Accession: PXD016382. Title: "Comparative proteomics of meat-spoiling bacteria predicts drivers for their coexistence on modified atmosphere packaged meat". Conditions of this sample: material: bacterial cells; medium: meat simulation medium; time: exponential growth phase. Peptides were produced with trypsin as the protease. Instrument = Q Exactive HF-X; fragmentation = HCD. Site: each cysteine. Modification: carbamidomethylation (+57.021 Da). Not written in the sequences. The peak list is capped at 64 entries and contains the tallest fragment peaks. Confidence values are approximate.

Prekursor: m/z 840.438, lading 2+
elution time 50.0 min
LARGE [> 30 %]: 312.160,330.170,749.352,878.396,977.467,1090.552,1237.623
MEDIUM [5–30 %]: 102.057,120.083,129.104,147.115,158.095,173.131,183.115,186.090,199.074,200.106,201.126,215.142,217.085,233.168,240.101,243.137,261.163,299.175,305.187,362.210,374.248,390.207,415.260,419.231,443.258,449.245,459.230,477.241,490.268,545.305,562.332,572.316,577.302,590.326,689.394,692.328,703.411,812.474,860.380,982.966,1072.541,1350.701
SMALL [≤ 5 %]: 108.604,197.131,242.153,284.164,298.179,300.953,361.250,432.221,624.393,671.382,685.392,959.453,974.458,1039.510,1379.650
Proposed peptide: ISEIFIVEGDSAGGSAK 50%; else LSELFIVEGDSAGGSAK 25%; else ISELFIVEGDSAGGSAK 25%
These differ only by I and L, which have the same mass.
Precursor neutral mass: 1678.861 Da
What each peak is (best match):
mz,ion
147.115,y1+
305.187,y3+
362.210,y4+
419.231,y5+
490.268,y6+
577.302,y7+
692.328,y8+
749.352,y9+
878.396,y10+
977.467,y11+
1090.552,y12+
1237.623,y13+
1350.701,y14+
201.126,b2+
330.170,b3+
443.258,b4+
590.326,b5+
703.411,b6+
129.104,y1-H2O+
860.380,y10-H2O+
959.453,y11-H2O+
1072.541,y12-H2O+
183.115,b2-H2O+
312.160,b3-H2O+
572.316,b5-H2O+
173.131,a2+
415.260,a4+
562.332,a5+
186.090,internal AGG
199.074,internal SE-H2O
215.142,internal EI-CO
217.085,internal SE
233.168,internal IF-CO
243.137,internal EI
261.163,internal IF
374.248,internal IFI
390.207,internal EIF
477.241,internal SEIF
102.057,Imm-E
120.083,Imm-F